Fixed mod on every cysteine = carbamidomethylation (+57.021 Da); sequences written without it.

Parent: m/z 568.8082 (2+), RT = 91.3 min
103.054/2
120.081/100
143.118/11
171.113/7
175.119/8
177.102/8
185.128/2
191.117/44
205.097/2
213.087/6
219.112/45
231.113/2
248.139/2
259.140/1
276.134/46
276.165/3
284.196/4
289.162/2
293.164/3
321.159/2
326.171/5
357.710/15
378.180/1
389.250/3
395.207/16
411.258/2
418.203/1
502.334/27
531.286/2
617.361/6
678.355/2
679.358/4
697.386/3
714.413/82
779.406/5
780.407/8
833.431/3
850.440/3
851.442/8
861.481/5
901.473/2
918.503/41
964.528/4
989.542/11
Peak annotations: y1 = 175.119 | y2 = 276.165 | y3 = 389.250 | y4 = 502.334 | y5 = 617.361 | y6 = 714.413 | y6 2+ = 357.710 | y7 = 861.481 | y8 = 918.503 | y9 = 989.542 | b2 = 219.112 | b3 = 276.134 | y2-NH3 = 259.140 | y6-NH3 = 697.386 | y8-NH3 = 901.473 | a2 = 191.117 | a3 = 248.139 | internal GF-CO = 177.102 | internal GF = 205.097 | internal PD = 213.087 | internal PDL = 326.171 | imm F = 120.081
Assignment: FAGFPDLITR
Chance of being right: 0.99
Could also be: none
Formula: C54H81N13O14 | Calculated mass: 1135.6026 Da | Error: -0.7 ppm | Backbone bonds with an ion: 9 of 9 | From protein: Maltase-glucoamylase (MGAM, A0A3Q2LDB5) | Taxon: Equus caballus | Order taken from the database: none
Likely co-fragmented peptide: GILATFLENR/2 at m/z 567.32, with b2 = 171.113 | b3 = 284.196 | y2 = 289.162 | y3 = 418.203 | y4 = 531.286 | y5 = 678.355 | y6 = 779.406 | y7 = 850.440

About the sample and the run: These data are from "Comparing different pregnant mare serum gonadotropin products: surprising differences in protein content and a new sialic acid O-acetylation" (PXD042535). The biological material was derived from Equus caballus. Sample conditions: material: pregnant mare serum gonadotropin product; product: company D. Enzyme used for proteolysis: trypsin. Note that the instrument was Q Exactive.